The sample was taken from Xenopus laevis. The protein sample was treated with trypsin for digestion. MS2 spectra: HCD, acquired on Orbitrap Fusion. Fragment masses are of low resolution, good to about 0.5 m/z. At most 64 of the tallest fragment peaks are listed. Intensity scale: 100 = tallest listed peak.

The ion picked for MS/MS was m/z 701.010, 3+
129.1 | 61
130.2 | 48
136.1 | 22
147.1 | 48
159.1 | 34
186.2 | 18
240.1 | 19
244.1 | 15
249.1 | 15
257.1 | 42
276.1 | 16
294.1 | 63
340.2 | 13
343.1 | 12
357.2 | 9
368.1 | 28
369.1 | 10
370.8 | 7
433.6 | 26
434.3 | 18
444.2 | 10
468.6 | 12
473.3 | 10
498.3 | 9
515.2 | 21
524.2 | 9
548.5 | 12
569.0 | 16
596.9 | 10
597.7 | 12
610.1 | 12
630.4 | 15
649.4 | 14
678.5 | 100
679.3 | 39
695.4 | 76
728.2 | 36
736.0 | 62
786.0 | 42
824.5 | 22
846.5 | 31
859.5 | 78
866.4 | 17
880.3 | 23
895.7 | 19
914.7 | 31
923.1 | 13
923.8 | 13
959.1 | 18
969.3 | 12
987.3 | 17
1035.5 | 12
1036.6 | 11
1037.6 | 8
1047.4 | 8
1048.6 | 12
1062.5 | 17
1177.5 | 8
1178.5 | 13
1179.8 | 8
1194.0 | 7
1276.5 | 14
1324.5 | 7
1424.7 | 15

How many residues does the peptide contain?
The peptide has 18 residues.

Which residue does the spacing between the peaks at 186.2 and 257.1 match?
The two peaks differ by 70.9; this matches alanine (A), residue mass 71.0.

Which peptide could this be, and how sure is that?
QGAQFVDYRPESGSWVFK
Confidence: 99%

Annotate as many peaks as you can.
129.1 = y1-H2O or b3^2, 136.1 = immonium Y, 147.1 = y1, 159.1 = immonium W, 186.2 = b2, 240.1 = b3-NH3, 257.1 = b3, 276.1 = y2-H2O, 294.1 = y2, 357.2 = a4, 368.1 = b4-NH3, 369.1 = b4-NH3+i, 515.2 = b5-NH3, 524.2 = b9-H2O^2 or y13^3, 596.9 = y10^2, 678.5 = y11^2, 695.4 = p-H2O^3, 736.0 = y12^2, 895.7 = b16-H2O^2, 923.1 = y15^2, 987.3 = y17^2, 1047.4 = b9-H2O

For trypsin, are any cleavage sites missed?
None were missed.

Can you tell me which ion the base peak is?
The annotation at m/z 678.5 is y11^2, which stands for the last 11 residues (YRPESGSWVFK), charge 2+.

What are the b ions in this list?
b2 and b3.

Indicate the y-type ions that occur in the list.
y1, y2, y10, y11, y12, y15 and y17.